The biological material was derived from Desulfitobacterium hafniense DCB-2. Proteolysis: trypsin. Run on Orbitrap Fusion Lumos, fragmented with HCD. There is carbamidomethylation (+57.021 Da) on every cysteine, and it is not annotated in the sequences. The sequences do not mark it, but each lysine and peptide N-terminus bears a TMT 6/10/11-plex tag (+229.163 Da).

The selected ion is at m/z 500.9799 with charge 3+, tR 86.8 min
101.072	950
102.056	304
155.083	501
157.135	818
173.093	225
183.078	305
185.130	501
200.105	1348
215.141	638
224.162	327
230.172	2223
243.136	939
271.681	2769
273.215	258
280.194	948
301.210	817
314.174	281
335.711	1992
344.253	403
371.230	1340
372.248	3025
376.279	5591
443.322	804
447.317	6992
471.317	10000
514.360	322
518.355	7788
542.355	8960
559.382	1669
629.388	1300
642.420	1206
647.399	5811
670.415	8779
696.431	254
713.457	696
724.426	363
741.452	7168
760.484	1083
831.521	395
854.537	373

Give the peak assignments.
y(1) +K = 376.279, y(2) +A = 447.317, y(2)++ = 224.162, y(3) +A = 518.355, y(4) +E = 647.399, y(5) +L = 760.484, y(6) +A = 831.521, b(1) +A = 301.210, b(2) +A = 372.248, b(3) +V = 471.317, b(4) +A = 542.355, b(5) +Q = 670.415, b(6) +A = 741.452, b(7) +L = 854.537, y(4)-H2O = 629.388, b(6)-NH3 = 724.426, a(1) = 273.215, a(2) = 344.253, a(3) = 443.322, a(4) = 514.360, a(5) = 642.420, a(6) = 713.457, AL-CO internal = 157.135, AL internal = 185.130, AQ internal = 200.105, LE-CO internal = 215.141, LE internal = 243.136, ALE internal = 314.174, imm. Q = 101.072, imm. E = 102.056, cleaved tag = 230.172

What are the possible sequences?
AAVAQALEAAK
Estimated confidence: 99%

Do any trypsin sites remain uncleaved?
None were missed.

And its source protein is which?
Urocanate reductase (Dhaf_4309, B8FUP4), residues 588 to 598.